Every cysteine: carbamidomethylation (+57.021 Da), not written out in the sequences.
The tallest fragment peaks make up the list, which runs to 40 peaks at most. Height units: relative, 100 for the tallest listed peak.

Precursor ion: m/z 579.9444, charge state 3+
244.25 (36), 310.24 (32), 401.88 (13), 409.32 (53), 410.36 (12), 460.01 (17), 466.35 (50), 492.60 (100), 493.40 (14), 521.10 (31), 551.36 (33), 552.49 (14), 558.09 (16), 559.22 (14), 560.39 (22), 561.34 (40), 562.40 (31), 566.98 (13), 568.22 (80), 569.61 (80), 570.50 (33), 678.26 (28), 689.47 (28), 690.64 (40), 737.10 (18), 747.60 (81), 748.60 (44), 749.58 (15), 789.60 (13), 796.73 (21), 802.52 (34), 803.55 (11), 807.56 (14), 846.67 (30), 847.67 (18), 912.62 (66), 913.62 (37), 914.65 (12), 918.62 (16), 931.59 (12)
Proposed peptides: {"(-17.03)-QERYEIEETETVTK": "99%"}
Mods: cyclisation to pyroglutamate on the N-terminus
Error: +0.5 ppm
Backbone bonds with an ion: 6 of 13
Ions assigned:
  401.88 b6++
  460.01 y8-H2O++
  466.35 b7++
  560.39 b4
  678.26 y6
  689.47 b5
  737.10 b12-H2O++
  796.73 b13++
  802.52 b6
  803.55 b6 13C
  807.56 y7
  931.59 b7

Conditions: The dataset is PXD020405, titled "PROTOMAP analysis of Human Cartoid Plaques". The sample was obtained from Homo sapiens. The sample: material: carotid atherosclerotic plaque tissue; clinical group: carotid atherosclerosis; method: SDS-PAGE in-gel tryptic digest, label-free LC-MS/MS; fraction: gel band 4. The protein sample was treated with trypsin for digestion. For these spectra the fragmentation method was CID. MS2 resolution: low (0.5 m/z tolerance).